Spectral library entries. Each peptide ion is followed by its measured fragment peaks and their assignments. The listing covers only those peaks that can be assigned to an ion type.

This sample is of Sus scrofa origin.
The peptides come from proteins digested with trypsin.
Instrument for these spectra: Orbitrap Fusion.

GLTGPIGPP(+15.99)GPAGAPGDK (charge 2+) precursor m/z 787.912
143.118 : 54 <a2>, 268.165 : 54 <internal GPI>, 311.171 : 77 <b4-H2O>, 329.180 : 51 <b4>, 369.214 : 39 <internal LTGP>, 408.224 : 93 <b5-H2O>, 416.214 : 488 <y4>, 426.235 : 86 <b5>, 487.252 : 51 <y5>, 490.246 : 97 <y11++>
511.323 : 83 <a6>, 518.756 : 79 <y12++>, 521.310 : 85 <b6-H2O>, 539.319 : 84 <b6>, 544.275 : 68 <y6>, 568.345 : 69 <a7>, 578.331 : 107 <b7-H2O>, 596.342 : 136 <b7>, 623.826 : 267 <y14++>, 652.338 : 227 <y15++>
702.862 : 86 <y16++>, 712.364 : 56 <y8>, 769.387 : 93 <y9>, 778.904 : 46 <p-H2O++>, 882.431 : 185 <y10>, 961.472 : 41 <y11-H2O>, 979.484 : 1000 <y11>, 1036.505 : 901 <y12>, 1141.607 : 40 <b14-H2O>, 1149.598 : 68 <y13>
1159.612 : 146 <b14>, 1246.646 : 119 <y14>, 1303.662 : 46 <y15>, 1304.672 : 55 <y15 isotope>
How sure: fairly confident